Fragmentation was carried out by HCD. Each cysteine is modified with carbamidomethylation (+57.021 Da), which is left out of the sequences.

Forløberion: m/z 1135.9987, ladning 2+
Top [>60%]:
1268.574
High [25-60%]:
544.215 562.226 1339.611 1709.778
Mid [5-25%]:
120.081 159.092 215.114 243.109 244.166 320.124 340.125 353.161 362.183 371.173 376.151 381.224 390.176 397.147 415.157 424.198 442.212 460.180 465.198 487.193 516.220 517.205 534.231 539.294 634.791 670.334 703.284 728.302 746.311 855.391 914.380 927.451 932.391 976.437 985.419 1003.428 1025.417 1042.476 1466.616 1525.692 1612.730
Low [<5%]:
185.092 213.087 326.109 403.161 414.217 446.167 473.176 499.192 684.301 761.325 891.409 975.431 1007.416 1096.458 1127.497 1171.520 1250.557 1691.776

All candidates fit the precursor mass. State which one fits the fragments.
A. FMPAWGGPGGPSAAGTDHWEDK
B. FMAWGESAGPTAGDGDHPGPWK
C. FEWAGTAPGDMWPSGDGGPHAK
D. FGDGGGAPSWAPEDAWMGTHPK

Answer: D (FGDGGGAPSWAPEDAWMGTHPK). b and y ions with a match: 0 for A, 0 for B, 1 for C and 20 for D.

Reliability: 99%
Explained peaks:
244.166	y2
381.224	y3
539.294	y5
670.334	y6
927.451	y8
1042.476	y9
1171.520	y10
1268.574	y11
634.791	y11²⁺
1339.611	y12
1525.692	y13
1612.730	y14
1709.778	y15
855.391	y15²⁺
976.437	y19²⁺
320.124	b3
562.226	b7
746.311	b9
932.391	b10
1003.428	b11
1250.557	y11-H2O
1691.776	y15-H2O
473.176	b6-H2O
544.215	b7-H2O
728.302	b9-H2O
914.380	b10-H2O
985.419	b11-H2O
534.231	a7
975.431	a11
1127.497	precursor-NH3²⁺
185.092	internal PS
243.109	internal GGGA
353.161	internal PSW-H2O
371.173	internal PSW
442.212	internal APSW
120.081	imm(F)
159.092	imm(W)